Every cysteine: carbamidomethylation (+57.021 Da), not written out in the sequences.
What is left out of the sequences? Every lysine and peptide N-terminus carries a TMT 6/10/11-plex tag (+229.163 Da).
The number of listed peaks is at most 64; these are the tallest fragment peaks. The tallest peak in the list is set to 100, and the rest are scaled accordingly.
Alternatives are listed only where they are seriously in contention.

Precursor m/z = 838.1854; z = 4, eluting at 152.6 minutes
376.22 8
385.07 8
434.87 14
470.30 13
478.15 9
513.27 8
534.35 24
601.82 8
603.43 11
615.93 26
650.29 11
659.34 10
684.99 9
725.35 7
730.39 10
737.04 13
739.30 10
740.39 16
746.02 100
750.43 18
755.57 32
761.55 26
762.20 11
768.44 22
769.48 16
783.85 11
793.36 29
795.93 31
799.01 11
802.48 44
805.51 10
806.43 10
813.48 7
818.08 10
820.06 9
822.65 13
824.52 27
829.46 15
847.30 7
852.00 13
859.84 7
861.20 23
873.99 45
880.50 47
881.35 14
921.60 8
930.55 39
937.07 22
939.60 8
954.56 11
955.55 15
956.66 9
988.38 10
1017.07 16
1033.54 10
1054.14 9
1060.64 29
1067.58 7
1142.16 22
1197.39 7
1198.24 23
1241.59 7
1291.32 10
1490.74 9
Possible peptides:
1. YPIHQAQYSCLGVLPTVCWNGYHK: 0.99
PTMs: only the fixed ones
Molecular formula: C148[13C]8H231N37[15N]2O39S2
Explained intensity: 59%
Bonds covered: 16 of 23
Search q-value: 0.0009
Taxon: Homo sapiens
Precursor neutral mass: 3348.712 Da
Identified fragments:
376.22: y1
513.27: y2
847.30: y5
1033.54: y6
1490.74: y10
746.02: y10^2+
802.48: y11^2+
852.00: y12^2+
880.50: y13^2+
937.07: y14^2+
1017.07: y15^2+
1060.64: y16^2+
1142.16: y17^2+
1241.59: y19^2+
603.43: b3
740.39: b4
434.87: b5^2+
939.60: b6
470.30: b6^2+
1067.58: b7
534.35: b7^2+
615.93: b8^2+
739.30: b10^2+
795.93: b11^2+
824.52: b12^2+
873.99: b13^2+
930.55: b14^2+
829.46: y5-18
659.34: b9^2+ or y3-17
921.60: b6-18 or b14-18^2+

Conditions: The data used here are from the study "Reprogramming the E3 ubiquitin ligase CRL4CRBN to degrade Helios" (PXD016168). Source organism: Homo sapiens. Recorded for this sample: run type: fraction series; strain: Jurkat; material: cells; health: T-cell acute lymphoblastic leukemia cell line; time: 4 hours; tmt channels: vehicle (DMSO) x3, ALV1 1 µM, ALV2 1 µM; fraction: 2. The peptides result from digestion with trypsin. Recorded with CID fragmentation (instrument: Orbitrap Fusion Lumos). Expect fragment mass errors of up to 0.5 m/z.